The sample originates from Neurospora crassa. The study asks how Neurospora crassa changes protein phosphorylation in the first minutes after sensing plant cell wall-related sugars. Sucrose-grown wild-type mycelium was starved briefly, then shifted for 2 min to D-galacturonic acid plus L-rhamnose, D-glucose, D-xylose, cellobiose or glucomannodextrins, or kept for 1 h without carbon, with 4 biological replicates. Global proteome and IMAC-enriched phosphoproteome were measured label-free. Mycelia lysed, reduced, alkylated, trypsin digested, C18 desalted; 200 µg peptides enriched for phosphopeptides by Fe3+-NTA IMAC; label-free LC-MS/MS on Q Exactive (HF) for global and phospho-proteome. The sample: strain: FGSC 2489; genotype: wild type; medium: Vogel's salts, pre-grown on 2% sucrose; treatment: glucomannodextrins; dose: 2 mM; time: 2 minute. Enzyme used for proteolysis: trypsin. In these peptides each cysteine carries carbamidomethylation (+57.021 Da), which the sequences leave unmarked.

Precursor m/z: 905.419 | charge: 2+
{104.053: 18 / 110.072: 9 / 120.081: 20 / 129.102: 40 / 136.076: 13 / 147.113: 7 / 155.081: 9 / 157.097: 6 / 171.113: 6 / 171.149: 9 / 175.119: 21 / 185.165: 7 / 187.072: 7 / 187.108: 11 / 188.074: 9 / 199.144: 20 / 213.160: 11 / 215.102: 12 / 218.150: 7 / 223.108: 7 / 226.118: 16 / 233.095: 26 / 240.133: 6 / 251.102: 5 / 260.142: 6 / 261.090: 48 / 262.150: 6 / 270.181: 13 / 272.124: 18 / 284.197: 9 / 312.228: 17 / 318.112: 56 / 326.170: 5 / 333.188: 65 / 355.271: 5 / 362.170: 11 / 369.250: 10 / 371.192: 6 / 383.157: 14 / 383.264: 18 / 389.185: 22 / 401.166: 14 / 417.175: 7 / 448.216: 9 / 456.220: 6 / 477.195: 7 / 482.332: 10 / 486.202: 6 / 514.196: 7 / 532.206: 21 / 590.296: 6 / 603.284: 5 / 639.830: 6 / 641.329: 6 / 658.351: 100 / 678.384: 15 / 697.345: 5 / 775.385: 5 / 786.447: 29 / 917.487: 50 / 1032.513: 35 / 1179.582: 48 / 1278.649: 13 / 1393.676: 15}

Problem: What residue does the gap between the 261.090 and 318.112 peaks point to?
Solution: The difference is 57.022, which corresponds to glycine (G), residue mass 57.021.

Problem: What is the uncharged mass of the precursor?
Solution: With 1.00728 as the proton mass, (m/z − 1.00728) × 2 = 1808.823 Da.

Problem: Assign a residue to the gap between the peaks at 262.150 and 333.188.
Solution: Difference 71.038, in line with alanine (A) (residue mass 71.037).

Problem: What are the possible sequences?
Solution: MEGVDVFDMKPLDASR, 0.90

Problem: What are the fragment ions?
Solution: y_1 +R (175.12) | y_2 +S (262.15) | y_3 +A (333.19) | y_4 +D (448.22) | y_6 +PL (658.35) | y_7 +K (786.45) | y_8 +M (917.49) | y_9 +D (1032.51) | y_10 +F (1179.58) | y_10^2 (590.30) | y_11 +V (1278.65) | y_11^2 (639.83) | y_12 +D (1393.68) | y_12^2 (697.35) | y_14^2 +GV (775.39) | b_2 +ME (261.09) | b_3 +G (318.11) | b_5 +VD (532.21) | y_6-NH3 (641.33) | b_5-H2O (514.20) | a_2 (233.10) | internal GV-CO (129.10) | internal GV (157.10) | internal EG (187.07) | internal VD-CO (187.11) | internal VD (215.10) | internal MK (260.14) | internal GVD (272.12) | internal PLD (326.17) | internal DVF (362.17) | internal GVDV (371.19) | internal EGVD (401.17) | internal DVFD (477.20) | Imm-M (104.05) | Imm-F (120.08)

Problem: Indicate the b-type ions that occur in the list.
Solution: b2, b3 and b5.

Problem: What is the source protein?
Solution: Cytochrome c oxidase subunit 4, mitochondrial (cox-4, P06809), residues 82 to 97.